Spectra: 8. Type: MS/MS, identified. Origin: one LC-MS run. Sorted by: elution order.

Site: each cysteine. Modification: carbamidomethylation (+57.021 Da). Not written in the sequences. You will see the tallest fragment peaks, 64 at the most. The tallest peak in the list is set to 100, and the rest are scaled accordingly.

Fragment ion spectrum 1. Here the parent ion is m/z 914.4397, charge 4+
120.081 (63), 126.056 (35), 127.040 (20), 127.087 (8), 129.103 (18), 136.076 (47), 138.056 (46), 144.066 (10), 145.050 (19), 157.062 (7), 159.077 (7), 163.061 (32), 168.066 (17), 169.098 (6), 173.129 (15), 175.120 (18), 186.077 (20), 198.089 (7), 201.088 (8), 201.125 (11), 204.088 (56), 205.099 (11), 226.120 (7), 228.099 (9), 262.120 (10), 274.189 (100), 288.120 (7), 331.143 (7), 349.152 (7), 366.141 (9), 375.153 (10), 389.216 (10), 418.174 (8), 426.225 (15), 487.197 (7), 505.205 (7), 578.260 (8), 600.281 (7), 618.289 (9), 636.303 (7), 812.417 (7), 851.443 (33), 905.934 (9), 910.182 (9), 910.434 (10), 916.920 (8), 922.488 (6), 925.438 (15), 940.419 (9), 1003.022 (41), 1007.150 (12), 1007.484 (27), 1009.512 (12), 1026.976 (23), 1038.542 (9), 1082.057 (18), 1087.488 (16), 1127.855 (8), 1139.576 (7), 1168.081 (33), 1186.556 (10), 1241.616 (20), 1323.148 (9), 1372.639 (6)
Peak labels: y(1) = 175.120, y(2) = 274.189, y(3) = 389.216, y(7) = 851.443, y(7)^2 = 426.225, y(8) = 922.488, y(9) = 1009.512, y(15)^2 = 812.417, y(18)^2 = 1003.022, y(19)^2 = 1038.542, y(20)^2 = 1082.057, y(21)^2 = 1139.576, y(22)^2 = 1168.081, y(23)^2 = 1241.616, y(24)^2 = 1323.148, y(28)^3 = 1007.150, b(2) = 205.099, b(3) = 262.120, b(4) = 349.152, b(7) = 636.303, b(33)^3 = 1127.855, b(4)-18 = 331.143, b(5)-18 = 418.174, b(6)-18 = 505.205, b(7)-18 = 618.289, parent-17^4 = 910.182, int SA = 159.077, int AP = 169.098, int SI-28 = 173.129, int AE = 201.088, int SI = 201.125, int PQ = 226.120, int SAE = 288.120, int SSAE = 375.153, int PHLDD = 578.260, imm. F = 120.081, imm. Y = 136.076, parent-17^4 M+1 = 910.434, y(28)^3 M+1 = 1007.484
Putative peptide: FGGSSSISSAEYFGDSAPQRPPSFSVSAPHLDDVR [0.99]
PTMs: none
Chemical formula: C160H236N44O55
Precursor neutral mass: 3653.730 Da
Order not fixed by the main ion series: F1-G2, S5-I7, S8-E11, P18-R20, P21-V26, P29-D32

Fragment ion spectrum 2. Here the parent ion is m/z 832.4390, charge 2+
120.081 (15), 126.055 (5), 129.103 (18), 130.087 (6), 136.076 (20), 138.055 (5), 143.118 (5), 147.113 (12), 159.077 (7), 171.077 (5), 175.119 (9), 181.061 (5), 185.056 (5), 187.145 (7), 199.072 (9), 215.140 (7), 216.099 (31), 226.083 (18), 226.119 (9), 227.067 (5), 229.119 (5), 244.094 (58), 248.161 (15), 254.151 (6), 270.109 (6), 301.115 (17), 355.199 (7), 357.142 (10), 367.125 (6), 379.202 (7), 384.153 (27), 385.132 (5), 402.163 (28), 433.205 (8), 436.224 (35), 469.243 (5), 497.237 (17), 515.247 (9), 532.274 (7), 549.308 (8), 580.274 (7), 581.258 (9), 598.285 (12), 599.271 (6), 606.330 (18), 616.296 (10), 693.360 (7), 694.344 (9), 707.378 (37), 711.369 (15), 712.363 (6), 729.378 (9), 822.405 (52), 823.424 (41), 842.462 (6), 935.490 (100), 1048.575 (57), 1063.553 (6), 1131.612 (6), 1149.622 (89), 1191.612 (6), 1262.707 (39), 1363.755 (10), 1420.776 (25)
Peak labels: y(1) = 147.113, y(2) = 248.161, y(3) = 379.202, y(4) = 436.224, y(5) = 549.308, y(6) = 606.330, y(7) = 707.378, y(8) = 822.405, y(9) = 935.490, y(10) = 1048.575, y(11) = 1149.622, y(12) = 1262.707, y(13) = 1363.755, y(14) = 1420.776, b(2) = 244.094, b(3) = 301.115, b(4) = 402.163, b(5) = 515.247, b(6) = 616.296, b(7) = 729.378, b(8) = 842.462, y(1)-18 = 129.103, y(1)-17 = 130.087, y(11)-18 = 1131.612, b(2)-18 = 226.083, b(2)-17 = 227.067, b(4)-18 = 384.153, b(5)-18 = 497.237, b(6)-18 = 598.285, b(6)-17 = 599.271, b(7)-18 = 711.369, a(2) = 216.099, parent-18^2 = 823.424, int GT = 159.077, int TL-28 = 187.145, int TL = 215.140, int ID = 229.119
Putative peptide: NEGTLTIIDTGIGMTK [0.99]
PTMs: none
Chemical formula: C70H122N18O26S
Precursor neutral mass: 1662.863 Da
Order not fixed by the main ion series: N1-E2

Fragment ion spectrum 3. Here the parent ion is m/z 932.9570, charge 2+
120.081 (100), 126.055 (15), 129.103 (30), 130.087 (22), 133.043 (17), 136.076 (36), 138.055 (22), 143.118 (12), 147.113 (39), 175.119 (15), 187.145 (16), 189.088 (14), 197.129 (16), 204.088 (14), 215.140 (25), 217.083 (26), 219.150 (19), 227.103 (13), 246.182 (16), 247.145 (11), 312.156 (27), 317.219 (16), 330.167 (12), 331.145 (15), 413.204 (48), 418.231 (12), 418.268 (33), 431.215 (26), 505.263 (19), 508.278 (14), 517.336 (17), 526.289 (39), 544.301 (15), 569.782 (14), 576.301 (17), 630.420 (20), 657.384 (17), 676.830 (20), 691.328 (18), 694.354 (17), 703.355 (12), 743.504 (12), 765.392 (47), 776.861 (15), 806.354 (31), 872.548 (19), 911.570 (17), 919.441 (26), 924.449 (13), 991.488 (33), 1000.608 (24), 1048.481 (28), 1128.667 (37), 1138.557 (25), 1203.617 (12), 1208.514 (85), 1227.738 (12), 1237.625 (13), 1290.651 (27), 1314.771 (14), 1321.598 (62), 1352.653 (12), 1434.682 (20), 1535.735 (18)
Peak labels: y(1) = 147.113, y(2) = 246.182, y(4) = 418.231, y(5) = 505.263, y(6) = 576.301, y(7) = 691.328, y(8) = 806.354, y(9) = 919.441, y(10) = 1048.481, y(11) = 1208.514, y(12) = 1321.598, y(13) = 1434.682, y(14) = 1535.735, b(2) = 217.083, b(3) = 330.167, b(4) = 431.215, b(5) = 544.301, b(6) = 657.384, y(1)-18 = 129.103, y(1)-17 = 130.087, b(3)-18 = 312.156, b(4)-18 = 413.204, b(5)-18 = 526.289, a(2) = 189.088, int TI-28 = 187.145, int TI-18 = 197.129, int TI = 215.140, imm. C(cam) = 133.043
Putative peptide: DTITLLCELDDASGDVK [0.99]
PTMs: only the fixed ones
Chemical formula: C77H129N19O32S
Precursor neutral mass: 1863.899 Da
Order not fixed by the main ion series: D1-T2, G14-D15
Probable co-eluting peptide: TAAIHAEAPEFVDMSVQQEILVTGIK (3+), giving y(3) = 317.219, y(4) = 418.268, y(5) = 517.336, y(6) = 630.420, b(7) = 694.354, y(7) = 743.504, b(8) = 765.392, y(8) = 872.548, b(10) = 991.488, y(9) = 1000.608, y(10) = 1128.667, b(11) = 1138.557, y(11) = 1227.738, b(12) = 1237.625, y(12) = 1314.771, b(13) = 1352.653

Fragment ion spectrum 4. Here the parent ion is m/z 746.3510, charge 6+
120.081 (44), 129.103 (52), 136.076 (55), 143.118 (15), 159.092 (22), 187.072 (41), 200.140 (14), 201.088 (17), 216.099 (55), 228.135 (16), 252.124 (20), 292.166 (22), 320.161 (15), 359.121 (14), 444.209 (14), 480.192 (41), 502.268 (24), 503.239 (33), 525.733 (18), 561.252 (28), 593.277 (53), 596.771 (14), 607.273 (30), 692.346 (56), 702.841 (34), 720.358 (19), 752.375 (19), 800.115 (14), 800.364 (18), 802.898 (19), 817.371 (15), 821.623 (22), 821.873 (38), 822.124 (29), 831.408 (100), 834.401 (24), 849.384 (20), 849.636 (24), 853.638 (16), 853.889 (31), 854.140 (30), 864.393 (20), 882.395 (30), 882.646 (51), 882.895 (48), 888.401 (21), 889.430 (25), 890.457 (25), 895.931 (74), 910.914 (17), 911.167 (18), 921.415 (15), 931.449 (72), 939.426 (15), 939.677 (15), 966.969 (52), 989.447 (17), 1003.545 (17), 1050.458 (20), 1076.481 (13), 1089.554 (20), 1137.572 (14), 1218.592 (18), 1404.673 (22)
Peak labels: y(4) = 503.239, y(4)^2 = 252.124, y(9) = 888.401, y(10) = 989.447, y(11) = 1076.481, b(2) = 216.099, b(4) = 444.209, b(5) = 607.273, b(6) = 720.358, b(7) = 834.401, imm. F = 120.081, imm. Y = 136.076, imm. W = 159.092
Putative peptide: SQLDYLNLDQSGFDALKDELSFHWGEHNHSTGPGSSPCAR [0.90]
PTMs: only the fixed ones
Chemical formula: C193H282N56O66S
Precursor neutral mass: 4472.062 Da
Order not fixed by the main ion series: S1-Q2, L3-D4, L8-H29, G32-S36, P37-R40

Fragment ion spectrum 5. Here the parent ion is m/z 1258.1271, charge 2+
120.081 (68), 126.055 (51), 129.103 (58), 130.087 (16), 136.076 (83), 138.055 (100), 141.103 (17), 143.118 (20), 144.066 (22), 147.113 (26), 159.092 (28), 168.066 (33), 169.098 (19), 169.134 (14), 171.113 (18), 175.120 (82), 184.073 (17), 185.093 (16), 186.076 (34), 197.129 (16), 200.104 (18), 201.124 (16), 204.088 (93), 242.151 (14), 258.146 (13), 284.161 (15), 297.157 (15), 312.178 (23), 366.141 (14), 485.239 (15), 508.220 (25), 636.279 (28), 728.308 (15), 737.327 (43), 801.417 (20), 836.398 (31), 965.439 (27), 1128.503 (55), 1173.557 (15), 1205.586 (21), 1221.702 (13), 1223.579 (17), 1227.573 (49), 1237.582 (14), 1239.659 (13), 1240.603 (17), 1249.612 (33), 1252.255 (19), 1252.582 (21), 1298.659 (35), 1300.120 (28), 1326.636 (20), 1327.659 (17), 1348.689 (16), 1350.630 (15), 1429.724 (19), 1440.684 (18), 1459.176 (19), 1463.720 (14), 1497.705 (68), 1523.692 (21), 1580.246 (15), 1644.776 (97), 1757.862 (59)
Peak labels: y(1) = 175.120, y(4) = 508.220, y(6) = 636.279, y(7) = 737.327, y(8) = 836.398, y(9) = 965.439, y(10) = 1128.503, y(11) = 1227.573, y(12) = 1326.636, y(13) = 1440.684, y(14) = 1497.705, y(15) = 1644.776, y(16) = 1757.862, b(2) = 171.113, b(3) = 258.146, a(2) = 143.118, parent-17^2 = 1249.612, int VT = 201.124, imm. F = 120.081, imm. Y = 136.076
Putative peptide: VASTENGVIFGNVVYEVTGASMDR [0.99]
PTMs: none
Chemical formula: C108H171N29O38S
Precursor neutral mass: 2514.240 Da
Order not fixed by the main ion series: V1-A2, T4-V8, G19-A20, S21-D23

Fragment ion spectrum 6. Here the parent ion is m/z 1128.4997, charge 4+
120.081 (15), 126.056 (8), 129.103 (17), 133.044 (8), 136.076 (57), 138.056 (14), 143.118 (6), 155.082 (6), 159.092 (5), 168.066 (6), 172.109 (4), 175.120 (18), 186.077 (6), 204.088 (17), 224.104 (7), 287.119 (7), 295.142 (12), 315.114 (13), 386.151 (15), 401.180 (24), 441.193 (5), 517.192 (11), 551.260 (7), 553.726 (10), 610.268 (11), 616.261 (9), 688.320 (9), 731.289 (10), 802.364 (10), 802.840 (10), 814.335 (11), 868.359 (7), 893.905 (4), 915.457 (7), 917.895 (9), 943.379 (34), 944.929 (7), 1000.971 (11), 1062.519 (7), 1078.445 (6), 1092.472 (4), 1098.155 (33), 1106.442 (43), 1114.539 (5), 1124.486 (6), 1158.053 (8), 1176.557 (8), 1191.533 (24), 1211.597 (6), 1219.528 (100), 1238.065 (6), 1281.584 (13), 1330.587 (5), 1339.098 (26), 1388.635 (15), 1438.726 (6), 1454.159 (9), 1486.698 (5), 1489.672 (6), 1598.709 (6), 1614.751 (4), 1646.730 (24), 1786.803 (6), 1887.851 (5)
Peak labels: y(1) = 175.120, y(4) = 551.260, y(5) = 688.320, y(6) = 802.364, y(7) = 915.457, y(8) = 1062.519, y(9) = 1176.557, y(11) = 1486.698, y(12) = 1614.751, y(14) = 1786.803, y(14)^2 = 893.905, y(15) = 1887.851, y(16)^2 = 1000.971, y(18)^2 = 1114.539, y(19)^2 = 1158.053, y(20)^2 = 1238.065, y(21)^2 = 1281.584, y(22)^2 = 1339.098, y(23)^2 = 1388.635, y(24)^2 = 1454.159, y(25)^2 = 1489.672, y(28)^2 = 1646.730, y(28)^3 = 1098.155, b(3) = 401.180, b(7) = 814.335, b(8) = 943.379, b(9) = 1106.442, b(9)^2 = 553.726, b(10) = 1219.528, b(10)^2 = 610.268, b(14)^2 = 802.840, b(15)^2 = 868.359, b(16)^2 = 917.895, y(22)-17^2 = 1330.587, a(9) = 1078.445, a(10) = 1191.533, int PG = 155.082, int PGC = 315.114, int PGCA = 386.151, int PGCAM = 517.192, int PGCAMV = 616.261, imm. F = 120.081, imm. C(cam) = 133.044, imm. Y = 136.076
Putative peptide: REDPSNDEYLPGCAMVDSCSNILTGDQFYNFLNHNFDR [0.99]
PTMs: only the fixed ones
Chemical formula: C192H280N54O67S3
Precursor neutral mass: 4509.970 Da
Order not fixed by the main ion series: R1-D3, P4-D7, P11-C13, N21-I22, G25-D26, F28-Y29, N35-D37

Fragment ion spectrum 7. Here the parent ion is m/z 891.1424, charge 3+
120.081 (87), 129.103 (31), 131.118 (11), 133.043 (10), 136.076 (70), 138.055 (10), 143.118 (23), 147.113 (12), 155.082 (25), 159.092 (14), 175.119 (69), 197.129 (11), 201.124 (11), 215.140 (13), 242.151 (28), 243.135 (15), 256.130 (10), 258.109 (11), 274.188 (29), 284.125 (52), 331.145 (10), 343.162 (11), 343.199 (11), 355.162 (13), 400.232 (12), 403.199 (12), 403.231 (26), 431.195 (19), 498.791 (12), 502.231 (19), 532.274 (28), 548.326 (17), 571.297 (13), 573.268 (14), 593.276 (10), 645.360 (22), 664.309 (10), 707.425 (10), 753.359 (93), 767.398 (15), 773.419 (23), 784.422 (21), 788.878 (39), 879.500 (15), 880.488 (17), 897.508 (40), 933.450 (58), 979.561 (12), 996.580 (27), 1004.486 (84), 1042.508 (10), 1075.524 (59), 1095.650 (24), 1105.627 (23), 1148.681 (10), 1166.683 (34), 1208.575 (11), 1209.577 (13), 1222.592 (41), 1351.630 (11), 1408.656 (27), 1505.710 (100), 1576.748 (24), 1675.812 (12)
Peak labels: y(1) = 175.119, y(2) = 274.188, y(3) = 403.231, y(4) = 532.274, y(5) = 645.360, y(6) = 773.419, y(7) = 933.450, y(8) = 1004.486, y(9) = 1075.524, y(10) = 1222.592, y(11) = 1351.630, y(12) = 1408.656, y(13) = 1505.710, y(13)^2 = 753.359, y(14) = 1576.748, y(14)^2 = 788.878, y(15) = 1675.812, b(2) = 242.151, b(3) = 343.199, b(7) = 784.422, b(8) = 897.508, b(9) = 996.580, b(10) = 1095.650, b(11) = 1166.683, b(7)-17 = 767.398, b(8)-18 = 879.500, b(8)-17 = 880.488, b(11)-18 = 1148.681, int PG = 155.082, int TV = 201.124, int LE-28 = 215.140, int LE = 243.135, int PGE = 284.125, int LDN = 343.162, int APGE = 355.162, int PGEF = 431.195, int PGEFA = 502.231, int PGEFAA = 573.268, imm. F = 120.081, imm. C(cam) = 133.043
Putative peptide: LQTVLDNIVVAPGEFAACQLEEVR [0.99]
PTMs: only the fixed ones
Chemical formula: C117H191N31O38S
Precursor neutral mass: 2670.405 Da
Order not fixed by the main ion series: L1-Q2, V4-N7

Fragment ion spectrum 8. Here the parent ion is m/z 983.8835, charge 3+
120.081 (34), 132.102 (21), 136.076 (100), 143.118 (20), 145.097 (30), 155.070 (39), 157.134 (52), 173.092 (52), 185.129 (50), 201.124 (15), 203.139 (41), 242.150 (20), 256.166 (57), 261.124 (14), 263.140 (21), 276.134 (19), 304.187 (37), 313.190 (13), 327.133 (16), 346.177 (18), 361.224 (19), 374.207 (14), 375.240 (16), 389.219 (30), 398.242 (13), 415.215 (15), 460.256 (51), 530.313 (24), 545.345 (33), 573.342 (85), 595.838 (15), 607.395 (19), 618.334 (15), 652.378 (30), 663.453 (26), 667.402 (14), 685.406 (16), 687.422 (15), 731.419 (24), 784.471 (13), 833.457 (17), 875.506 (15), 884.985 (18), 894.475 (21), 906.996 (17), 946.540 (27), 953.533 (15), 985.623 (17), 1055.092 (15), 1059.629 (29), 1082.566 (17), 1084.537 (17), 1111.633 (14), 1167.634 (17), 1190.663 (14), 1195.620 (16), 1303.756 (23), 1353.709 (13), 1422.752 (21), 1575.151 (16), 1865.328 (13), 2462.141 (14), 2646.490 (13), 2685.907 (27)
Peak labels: y(1) = 132.102, y(2) = 203.139, y(3) = 304.187, b(2) = 185.129, b(3) = 256.166, b(5) = 460.256, b(6) = 573.342, b(8) = 833.457, b(9) = 946.540, b(10) = 1059.629, b(11) = 1190.663, b(12) = 1303.756, b(7)-18 = 652.378, a(2) = 157.134, a(6) = 545.345, int TA-28 = 145.097, int TA = 173.092, int VT = 201.124, int IQ = 242.150, int PY = 261.124, int YV = 263.140, int AFG = 276.134, int YY = 327.133, int IPY = 374.207, int IAFG = 389.219, int GIQV = 398.242, int PYIIM = 618.334, int PYIIML = 731.419, imm. F = 120.081, imm. Y = 136.076
Putative peptide: AIAFGIPYIIMLYMGIQVILYYVTAL [0.90]
PTMs: none
Chemical formula: C146H225N27O33S2
Precursor neutral mass: 2948.629 Da
Order not fixed by the main ion series: A1-I2, F4-G5, P7-Y8, Y13-V23

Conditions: The sample originates from Bombyx mori. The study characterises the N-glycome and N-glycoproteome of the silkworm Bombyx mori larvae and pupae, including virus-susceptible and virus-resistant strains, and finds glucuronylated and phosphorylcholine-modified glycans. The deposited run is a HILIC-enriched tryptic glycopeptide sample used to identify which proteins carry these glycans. Conditions of this sample: extract: HILIC glycopeptide enrichment, trypsin in-solution digest. Digestion of the proteins employed trypsin. Fragmentation by HCD; spectra measured on Q Exactive HF.